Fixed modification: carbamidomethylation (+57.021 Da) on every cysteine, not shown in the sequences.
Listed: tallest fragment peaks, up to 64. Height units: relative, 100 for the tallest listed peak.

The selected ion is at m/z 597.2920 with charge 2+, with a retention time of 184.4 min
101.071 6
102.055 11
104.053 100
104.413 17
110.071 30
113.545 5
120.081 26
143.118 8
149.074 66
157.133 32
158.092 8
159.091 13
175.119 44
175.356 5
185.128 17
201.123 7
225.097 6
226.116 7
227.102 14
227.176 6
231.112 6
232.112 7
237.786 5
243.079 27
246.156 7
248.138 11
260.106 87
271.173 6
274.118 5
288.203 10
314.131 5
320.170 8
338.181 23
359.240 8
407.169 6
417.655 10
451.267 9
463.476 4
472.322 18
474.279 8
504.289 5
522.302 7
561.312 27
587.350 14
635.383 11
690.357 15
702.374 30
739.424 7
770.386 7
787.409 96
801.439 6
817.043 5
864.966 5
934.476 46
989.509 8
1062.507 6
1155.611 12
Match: MQFPESWLR 99%
Mods: none
Elemental formula: C55H80N14O14S
Calculated mass: 1192.5699 Da
Error: -0.4 ppm
Share of listed intensity explained: 56%
Cleavages seen: 7 of 8
Protein match: Phenylalanine--tRNA ligase beta subunit (pheT, Q7WKR4)
Protein's organism: Bordetella bronchiseptica
Precursor neutral mass: 1192.569 Da
Order taken from the database: M1-Q2
Peak labels:
101.071 → immonium Q
102.055 → immonium E
104.053 → immonium M
120.081 → immonium F
158.092 → y1-NH3
159.091 → immonium W
175.119 → y1
227.102 → internal PE
232.112 → a2
243.079 → b2-NH3
260.106 → b2
271.173 → y2-NH3
274.118 → internal SW
288.203 → y2
407.169 → b3
474.279 → y3
561.312 → y4
690.357 → y5
770.386 → y6-NH3
787.409 → y6
934.476 → y7

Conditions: Sample organism: Bordetella bronchiseptica. Sample details: material: cells; medium: Stainer-Scholte medium. Cleavage enzyme: trypsin. Instrument used: Q Exactive.